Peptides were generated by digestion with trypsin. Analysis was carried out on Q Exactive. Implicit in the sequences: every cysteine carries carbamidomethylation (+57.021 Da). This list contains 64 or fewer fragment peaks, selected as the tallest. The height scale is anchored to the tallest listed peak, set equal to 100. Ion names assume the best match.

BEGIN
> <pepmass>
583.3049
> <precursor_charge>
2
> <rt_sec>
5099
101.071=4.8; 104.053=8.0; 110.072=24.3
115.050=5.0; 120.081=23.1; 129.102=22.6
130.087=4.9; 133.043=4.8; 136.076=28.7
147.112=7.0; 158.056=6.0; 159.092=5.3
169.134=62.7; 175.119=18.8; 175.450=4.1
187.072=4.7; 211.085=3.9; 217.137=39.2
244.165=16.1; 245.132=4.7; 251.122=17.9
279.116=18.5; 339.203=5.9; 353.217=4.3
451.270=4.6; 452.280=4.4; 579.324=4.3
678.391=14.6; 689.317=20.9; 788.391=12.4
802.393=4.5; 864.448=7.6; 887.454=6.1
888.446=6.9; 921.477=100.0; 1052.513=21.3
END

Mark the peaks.
imm Q 101.071
imm M 104.053
internal GG 115.050
imm Y 136.076
y1 175.119
internal GE 187.072
a2 217.137
b2 245.132
y3 451.270
y4 579.324
y5 678.391
y7 864.448
y8 921.477
y9 1052.513

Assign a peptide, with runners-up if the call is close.
LMGGEVQYIR - very strong, 99%

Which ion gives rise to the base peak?
It is y8 at m/z 921.477: the last 8 residues (GGEVQYIR), charge 1+.

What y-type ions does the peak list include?
y1, y3, y4, y5, y7, y8 and y9.